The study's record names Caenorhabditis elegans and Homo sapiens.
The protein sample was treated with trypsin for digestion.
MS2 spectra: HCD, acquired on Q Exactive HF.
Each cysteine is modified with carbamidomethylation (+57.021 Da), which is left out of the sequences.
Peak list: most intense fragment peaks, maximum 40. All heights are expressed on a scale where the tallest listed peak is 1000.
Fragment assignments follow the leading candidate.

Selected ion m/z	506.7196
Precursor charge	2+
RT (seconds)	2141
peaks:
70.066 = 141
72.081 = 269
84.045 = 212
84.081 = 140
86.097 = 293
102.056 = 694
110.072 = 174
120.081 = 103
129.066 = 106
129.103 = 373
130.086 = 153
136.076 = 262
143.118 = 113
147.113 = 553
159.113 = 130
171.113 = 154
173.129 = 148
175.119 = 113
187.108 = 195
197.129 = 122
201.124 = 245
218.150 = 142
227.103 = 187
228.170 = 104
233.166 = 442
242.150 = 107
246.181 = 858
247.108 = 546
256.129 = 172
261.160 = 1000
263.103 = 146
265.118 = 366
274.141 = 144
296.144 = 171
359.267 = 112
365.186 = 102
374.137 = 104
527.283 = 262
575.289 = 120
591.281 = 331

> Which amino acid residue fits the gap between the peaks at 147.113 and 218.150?
Here the gap is 71.037, a match for alanine (A) with its residue mass of 71.037.

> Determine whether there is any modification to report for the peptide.
The answer is yes: oxidation on M6.

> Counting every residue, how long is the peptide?
8 amino acid residues.

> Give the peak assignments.
P immonium: 70.066
E-H2O immonium: 84.045
K-NH3 immonium: 84.081
a1: 102.056
y1-H2O: 129.103
y1-NH3: 130.086
Y immonium: 136.076
y1: 147.113
y2-NH3: 201.124
y2: 218.150
a2: 265.118
y5++: 296.144
y3: 365.186
int(PEM(ox)): 374.137
y5-CH4SO: 527.283
y5: 591.281

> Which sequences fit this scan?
{"EYEPEM(ox)AK": "98%"}

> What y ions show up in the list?
y1, y2, y3 and y5.

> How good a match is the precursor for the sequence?
+2.7 ppm, based on a calculated m/z of 506.7182.